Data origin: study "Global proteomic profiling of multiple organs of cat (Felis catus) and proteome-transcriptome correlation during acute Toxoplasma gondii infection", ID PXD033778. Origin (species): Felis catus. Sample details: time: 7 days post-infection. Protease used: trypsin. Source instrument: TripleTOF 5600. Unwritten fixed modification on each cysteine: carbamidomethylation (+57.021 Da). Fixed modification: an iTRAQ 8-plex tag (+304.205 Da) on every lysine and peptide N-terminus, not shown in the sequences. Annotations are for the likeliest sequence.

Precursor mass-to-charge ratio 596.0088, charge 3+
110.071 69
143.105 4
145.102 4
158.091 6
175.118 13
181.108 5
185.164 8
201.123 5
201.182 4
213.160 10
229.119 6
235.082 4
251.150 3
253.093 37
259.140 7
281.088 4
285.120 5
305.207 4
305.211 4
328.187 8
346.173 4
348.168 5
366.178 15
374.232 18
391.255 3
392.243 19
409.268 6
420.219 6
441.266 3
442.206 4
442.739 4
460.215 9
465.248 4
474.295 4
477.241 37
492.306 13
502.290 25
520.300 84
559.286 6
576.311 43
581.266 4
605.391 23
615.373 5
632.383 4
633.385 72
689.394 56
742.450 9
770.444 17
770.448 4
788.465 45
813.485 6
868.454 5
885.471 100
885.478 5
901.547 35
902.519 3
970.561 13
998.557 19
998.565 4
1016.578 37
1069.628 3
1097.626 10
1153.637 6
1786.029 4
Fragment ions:
110.07  imm H
158.09  y1-NH3
175.12  y1
185.16  internal IV-CO
201.12  internal DI-CO
213.16  internal IV
229.12  internal DI
251.15  internal IH
253.09  internal HD
259.14  y2-NH3
305.21  tag ion
328.19  internal DIV
346.17  y3-NH3
366.18  internal IHD
392.24  b1
420.22  y4
460.22  y5-NH3
465.25  internal HDIV
477.24  y5
492.31  a2
502.29  b2-H2O
520.30  b2
559.29  y6-NH3
576.31  y6
605.39  a3
615.37  b3-H2O
633.39  b3
689.39  y7
742.45  a4
770.45  b4
788.47  y8
868.45  b5-NH3
885.47  b5
901.55  y9
970.56  a6
998.56  b6
998.57  y10-H2O
1016.58  y10
1069.63  a7
1097.63  b7
1153.64  y11
Ranking:
  SQIHDIVLVGGSTR | near certain
PTMs: only the fixed ones
Molecular formula: C70[13C]7H132N23[15N]O24
Precursor error: -0.3 ppm
Explained intensity: 88%
From protein: Heat shock protein family A (Hsp70) member 8 (HSPA8, A0ABI7YYV4)
Observed mass: 1785.005 Da
Order not fixed by the main ion series: G11-T13